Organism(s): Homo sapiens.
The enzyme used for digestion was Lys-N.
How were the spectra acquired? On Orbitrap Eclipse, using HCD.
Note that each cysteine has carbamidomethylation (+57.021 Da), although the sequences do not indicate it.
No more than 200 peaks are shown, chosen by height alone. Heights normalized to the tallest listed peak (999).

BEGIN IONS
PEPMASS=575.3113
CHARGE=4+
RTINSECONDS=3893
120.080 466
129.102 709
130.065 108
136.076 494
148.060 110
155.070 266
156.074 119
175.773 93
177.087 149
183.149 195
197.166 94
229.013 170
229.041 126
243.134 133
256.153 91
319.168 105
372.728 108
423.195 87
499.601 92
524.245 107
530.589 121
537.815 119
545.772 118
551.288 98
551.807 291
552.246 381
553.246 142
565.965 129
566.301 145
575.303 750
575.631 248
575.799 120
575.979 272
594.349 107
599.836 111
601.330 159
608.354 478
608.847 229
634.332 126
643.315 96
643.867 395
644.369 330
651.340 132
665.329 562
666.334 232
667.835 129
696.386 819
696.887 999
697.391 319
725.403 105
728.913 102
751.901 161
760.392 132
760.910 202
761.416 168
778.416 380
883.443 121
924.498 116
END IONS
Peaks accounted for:
y2 +AS: 177.087
y12++: 696.386
y13++ +E: 760.910
b4: 552.246
b5 +L: 665.329
b6 +L: 778.416
y6-NH3++: 319.168
y13-H2O++: 751.901
b5-CH4SO: 601.330
imm F: 120.080
b4 isotope: 553.246
b5 isotope: 666.334
y12++ isotope: 696.887
y12++ 2nd isotope: 697.391
y13++ isotope: 761.416
Suggested sequence: KFM[Oxidation]ELLEPLNERKHNLLAS [fairly high]
Calculated mass: 2297.2202 Da | Precursor mass error: -1.8 ppm | Explained intensity: 39% | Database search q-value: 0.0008 | From protein: Spectrin beta chain, non-erythrocytic 1 (SPTBN1, Q01082) | Protein positions: 1466-1484 | Taxon: Homo sapiens | Neutral mass: 2297.216 Da | Order not shown by the fragments: K1-E4, P8-L17, A18-S19